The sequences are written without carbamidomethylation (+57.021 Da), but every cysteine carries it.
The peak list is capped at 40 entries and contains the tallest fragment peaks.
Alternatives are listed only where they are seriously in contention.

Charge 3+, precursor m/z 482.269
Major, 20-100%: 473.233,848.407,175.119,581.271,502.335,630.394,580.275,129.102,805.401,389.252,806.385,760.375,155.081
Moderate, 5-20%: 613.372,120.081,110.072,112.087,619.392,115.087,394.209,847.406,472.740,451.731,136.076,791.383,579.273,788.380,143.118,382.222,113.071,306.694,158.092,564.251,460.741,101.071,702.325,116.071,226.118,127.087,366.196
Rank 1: KYHSEGIQLTIR
Confidence: high, 90%
Next best: none close
Modified residues: none; Cleavages seen: 5 of 11; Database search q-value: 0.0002; Protein: Peroxidasin (DPMN_039541, A0A9D4CW58); Observed mass: 1443.785 Da; Order not fixed by the main ion series: K1-G6, T10-I11
What each peak is:
m/z 175.119: y1
m/z 389.252: y3
m/z 502.335: y4
m/z 630.394: y5
m/z 702.325: b6
m/z 158.092: y1-NH3
m/z 613.372: y5-NH3
m/z 306.694: y5-H2O^2+
m/z 101.071: imm. Q
m/z 110.072: imm. H
m/z 112.087: imm. R-NH3
m/z 136.076: imm. Y

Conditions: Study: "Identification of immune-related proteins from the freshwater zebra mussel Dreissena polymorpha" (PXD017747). Sampled organism(s): Dreissena polymorpha. The proteins were cleaved with trypsin. The experiment used Q Exactive HF as its mass spectrometer.